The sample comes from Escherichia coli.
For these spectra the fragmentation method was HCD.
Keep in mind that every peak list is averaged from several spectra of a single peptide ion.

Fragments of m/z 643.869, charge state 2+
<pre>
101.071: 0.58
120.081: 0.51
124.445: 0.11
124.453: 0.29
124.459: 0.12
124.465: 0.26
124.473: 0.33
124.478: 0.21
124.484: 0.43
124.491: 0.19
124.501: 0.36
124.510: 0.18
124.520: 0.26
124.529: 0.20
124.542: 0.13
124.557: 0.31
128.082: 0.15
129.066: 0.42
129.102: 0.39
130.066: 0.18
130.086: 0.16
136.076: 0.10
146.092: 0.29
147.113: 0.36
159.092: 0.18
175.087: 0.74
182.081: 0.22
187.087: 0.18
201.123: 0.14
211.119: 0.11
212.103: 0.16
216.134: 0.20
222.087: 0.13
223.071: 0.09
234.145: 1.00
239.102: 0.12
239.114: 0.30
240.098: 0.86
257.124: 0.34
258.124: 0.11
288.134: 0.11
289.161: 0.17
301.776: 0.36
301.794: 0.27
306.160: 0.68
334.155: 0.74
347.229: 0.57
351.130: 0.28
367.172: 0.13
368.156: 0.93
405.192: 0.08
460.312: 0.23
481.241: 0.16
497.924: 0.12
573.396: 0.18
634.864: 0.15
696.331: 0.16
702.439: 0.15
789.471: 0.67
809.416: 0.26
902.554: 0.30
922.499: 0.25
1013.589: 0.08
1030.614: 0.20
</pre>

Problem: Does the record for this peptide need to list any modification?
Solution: No modifications to list.

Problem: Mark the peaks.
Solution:
m/z 234.15: y2
m/z 368.16: b3-NH3
m/z 240.10: b2-NH3
m/z 789.47: y7
m/z 101.07: a1
m/z 347.23: y3
m/z 129.10: y1-H2O
m/z 147.11: y1
m/z 257.12: b2
m/z 239.11: b2-H2O
m/z 902.55: y8
m/z 809.42: b7-H2O
m/z 922.50: b8-H2O
m/z 460.31: y4
m/z 1030.61: y9
m/z 216.13: y2-H2O
m/z 573.40: y5
m/z 130.09: y1-NH3
m/z 481.24: b4-NH3
m/z 696.33: b6-H2O
m/z 702.44: y6
m/z 634.86: precursor-H2O²⁺
m/z 201.12: int. LS
m/z 367.17: b3-H2O
m/z 258.12: b2 isotope
m/z 1013.59: y9-NH3

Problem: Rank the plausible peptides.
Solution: QQQLSELLLSK
Estimated confidence: very strong, 99%
Alternative assignments: n/a

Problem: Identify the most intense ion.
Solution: The ion observed at m/z 234.145 is y2. It represents the last 2 residues (SK), charge 1+.

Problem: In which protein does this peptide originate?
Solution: Phage T7 exclusion protein (pifA, P96329), residues 479 to 489.